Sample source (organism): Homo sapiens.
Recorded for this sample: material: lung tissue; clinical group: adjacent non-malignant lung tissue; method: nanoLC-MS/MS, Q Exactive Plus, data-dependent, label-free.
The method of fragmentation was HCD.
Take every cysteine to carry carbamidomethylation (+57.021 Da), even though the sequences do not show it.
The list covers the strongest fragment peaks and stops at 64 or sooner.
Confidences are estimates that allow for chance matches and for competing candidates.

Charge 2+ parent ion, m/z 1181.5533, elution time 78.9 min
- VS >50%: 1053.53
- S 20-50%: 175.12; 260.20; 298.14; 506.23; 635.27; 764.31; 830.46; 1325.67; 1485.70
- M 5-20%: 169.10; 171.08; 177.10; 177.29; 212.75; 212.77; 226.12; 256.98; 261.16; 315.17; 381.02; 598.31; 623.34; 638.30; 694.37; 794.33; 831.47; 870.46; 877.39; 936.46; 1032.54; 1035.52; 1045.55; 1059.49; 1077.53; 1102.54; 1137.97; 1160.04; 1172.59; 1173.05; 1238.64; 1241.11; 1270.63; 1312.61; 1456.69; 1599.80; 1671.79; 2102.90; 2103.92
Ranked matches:
- (-17.03)-QPPAEEELCSGKPFDAFTDLK: 99%
Modifications: cyclisation to pyroglutamate on the N-terminus | Formula: C105H156N24O36S | Bonds covered: 10 of 20 | Protein's organism: Homo sapiens | Order not fixed by the main ion series: Q1-E5, G11-K12, P13-D15, F17-D19, L20-K21
Marked peaks: 1053.53 [y9], 506.23 [b5], 764.31 [b7], 298.14 [int. PAE], 1325.67 [y12], 260.20 [y2], 1485.70 [y13], 635.27 [b6], 2103.92 [b19 isotope], 694.37 [y6], 1238.64 [y11], 877.39 [b8], 1173.05 [p-NH3^2+], 623.34 [y5], 2102.90 [b19], 169.10 [int. PA], 1035.52 [y9-H2O]